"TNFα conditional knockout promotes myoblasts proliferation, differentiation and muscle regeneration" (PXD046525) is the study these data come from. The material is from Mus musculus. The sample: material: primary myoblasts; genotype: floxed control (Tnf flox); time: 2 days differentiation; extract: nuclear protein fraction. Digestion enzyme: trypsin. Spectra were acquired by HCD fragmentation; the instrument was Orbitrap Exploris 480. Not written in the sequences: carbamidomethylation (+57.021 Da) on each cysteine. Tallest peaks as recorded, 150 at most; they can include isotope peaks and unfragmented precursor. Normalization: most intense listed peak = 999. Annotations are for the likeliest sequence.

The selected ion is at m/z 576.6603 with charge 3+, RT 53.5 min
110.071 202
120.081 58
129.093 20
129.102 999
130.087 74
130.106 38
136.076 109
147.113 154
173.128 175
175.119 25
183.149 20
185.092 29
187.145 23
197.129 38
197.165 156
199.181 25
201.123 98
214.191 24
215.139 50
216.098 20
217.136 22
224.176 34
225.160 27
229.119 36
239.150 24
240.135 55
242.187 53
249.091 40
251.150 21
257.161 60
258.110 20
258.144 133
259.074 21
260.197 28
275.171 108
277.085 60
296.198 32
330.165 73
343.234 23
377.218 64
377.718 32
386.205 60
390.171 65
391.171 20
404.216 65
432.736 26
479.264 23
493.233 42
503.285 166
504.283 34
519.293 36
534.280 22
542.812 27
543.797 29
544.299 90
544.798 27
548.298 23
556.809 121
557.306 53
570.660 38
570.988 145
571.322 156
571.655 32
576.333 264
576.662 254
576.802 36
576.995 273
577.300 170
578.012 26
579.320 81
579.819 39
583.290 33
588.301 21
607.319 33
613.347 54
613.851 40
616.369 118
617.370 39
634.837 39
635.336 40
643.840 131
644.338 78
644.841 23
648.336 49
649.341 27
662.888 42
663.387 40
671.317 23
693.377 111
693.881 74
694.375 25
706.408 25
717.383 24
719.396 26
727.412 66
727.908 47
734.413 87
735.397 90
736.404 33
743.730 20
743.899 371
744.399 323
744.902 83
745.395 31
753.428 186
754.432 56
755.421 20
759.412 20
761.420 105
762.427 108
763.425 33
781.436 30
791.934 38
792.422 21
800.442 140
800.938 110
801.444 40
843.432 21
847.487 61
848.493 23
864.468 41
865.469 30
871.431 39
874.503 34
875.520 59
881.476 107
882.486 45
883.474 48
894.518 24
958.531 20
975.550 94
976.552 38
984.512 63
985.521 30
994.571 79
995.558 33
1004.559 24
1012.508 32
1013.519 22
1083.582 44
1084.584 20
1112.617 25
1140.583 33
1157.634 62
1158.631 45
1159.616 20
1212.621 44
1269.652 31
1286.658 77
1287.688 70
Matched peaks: imm. H 110.071, y1-H2O 129.102, y1-NH3 130.087, y1-H2O iso1 130.106, imm. Y 136.076, y1 147.113, int(TV-CO) 173.128, int(IT-CO) 187.145, int(IT-H2O) 197.129, int(TV) 201.123, a2 214.191, int(IT) 215.139, b2-H2O 224.176, b2-NH3 225.160, int(VE) 229.119, b2 242.187, int(HI) 251.150, y2-H2O 257.161, int(EQ) 258.110, y2-NH3 258.144, y2 275.171, int(TVE) 330.165, b3 343.234, y6^2 377.218, y6^2 iso1 377.718, y3-H2O 386.205, y3 404.216, y7-NH3^2 432.736, int(HIVE) 479.264, int(TVEY) 493.233, y4 503.285, b9-NH3^2 548.298, b9^2 556.809, b9^2 iso1 557.306, precursor-H2O^3 570.660, precursor-NH3^3 570.988, precursor-NH3^3 iso1 571.322, precursor-NH3^3 iso2 571.655, precursor^3 576.662, precursor^3 iso1 576.995, y9^2 579.320, y9^2 iso1 579.819, b10^2 613.347, b10^2 iso1 613.851, y5 616.369, y5 iso1 617.370, y10-H2O^2 634.837, y10-NH3^2 635.336, y10^2 643.840, y10^2 iso1 644.338, y10^2 iso2 644.841, b11^2 662.888, b11^2 iso1 663.387, y11^2 693.377, y11^2 iso1 693.881, b6-NH3 717.383, b12^2 727.412, b12^2 iso1 727.908, b6 734.413, y12-NH3^2 735.397, y12^2 743.899, y12^2 iso1 744.399, y12^2 iso2 744.902, y6 753.428, y6 iso1 754.432, y13-NH3^2 791.934, y13^2 800.442, y13^2 iso1 800.938, y13^2 iso2 801.444, b7 847.487, b7 iso1 848.493, y7-NH3 864.468, y7-NH3 iso1 865.469, y7 881.476, y7 iso1 882.486, b8-NH3 958.531, b8 975.550, b8 iso1 976.552, y8 994.571, b9 1112.617, y9 1157.634, y9 iso1 1158.631, y10-NH3 1269.652, y10 1286.658
Top candidate: KITVEYLQHIVEQK, secure, 99%
Chemical formula: C79H130N20O23 | Calculated mass: 1726.9618 Da | Mass error: -1.6 ppm | Share of listed intensity explained: 73% | Bonds covered: 13 of 13 | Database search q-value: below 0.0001 | Precursor neutral mass: 1726.959 Da | Residues the ladder does not order: none